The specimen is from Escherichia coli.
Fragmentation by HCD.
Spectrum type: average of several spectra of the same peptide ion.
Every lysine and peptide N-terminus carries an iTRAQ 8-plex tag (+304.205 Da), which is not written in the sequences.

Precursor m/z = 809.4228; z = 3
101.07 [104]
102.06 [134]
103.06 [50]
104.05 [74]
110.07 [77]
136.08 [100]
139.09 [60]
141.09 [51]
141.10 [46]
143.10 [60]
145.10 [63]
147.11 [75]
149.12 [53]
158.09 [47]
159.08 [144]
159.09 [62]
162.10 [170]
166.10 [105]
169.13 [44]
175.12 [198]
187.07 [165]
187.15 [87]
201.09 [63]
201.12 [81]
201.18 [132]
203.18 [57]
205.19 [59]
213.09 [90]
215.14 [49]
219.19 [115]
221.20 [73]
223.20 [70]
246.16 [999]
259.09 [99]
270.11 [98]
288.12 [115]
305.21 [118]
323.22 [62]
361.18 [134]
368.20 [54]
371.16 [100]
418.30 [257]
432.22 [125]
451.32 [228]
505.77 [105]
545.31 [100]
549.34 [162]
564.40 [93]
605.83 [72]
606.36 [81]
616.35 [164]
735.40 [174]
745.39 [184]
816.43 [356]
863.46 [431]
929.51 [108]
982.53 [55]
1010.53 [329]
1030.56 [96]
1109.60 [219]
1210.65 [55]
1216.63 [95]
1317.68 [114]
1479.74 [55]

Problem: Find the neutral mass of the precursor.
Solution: 2425.247 Da, where the mass equals 3 times (m/z − 1.00728).

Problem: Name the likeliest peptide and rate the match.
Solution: LMGEQFVTGETIAEALAN[Deamidated]AR
Probability: 99%

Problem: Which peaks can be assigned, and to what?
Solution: 175.12 = y1, 246.16 = y2, 361.18 = y3, 432.22 = y4, 545.31 = y5, 616.35 = y6, 745.39 = y7, 816.43 = y8, 929.51 = y9, 1030.56 = y10, 1216.63 = y12, 1317.68 = y13, 418.30 = b1, 549.34 = b2, 606.36 = b3, 735.40 = b4, 863.46 = b5, 1010.53 = b6, 1109.60 = b7, 1210.65 = b8, 158.09 = y1-17, 1479.74 = b11-18, 982.53 = a6, 159.08 = internal TG, 187.07 = internal GE, 187.15 = internal TI-28, 201.09 = internal AE, 201.12 = internal VT, 215.14 = internal TI, 270.11 = internal TGE-18, 288.12 = internal TGE, 101.07 = immonium Q, 102.06 = immonium E, 104.05 = immonium M, 305.21 = tag ion

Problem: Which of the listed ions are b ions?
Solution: b1, b2, b3, b4, b5, b6, b7 and b8.

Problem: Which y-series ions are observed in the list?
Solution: y1, y2, y3, y4, y5, y6, y7, y8, y9, y10, y12 and y13.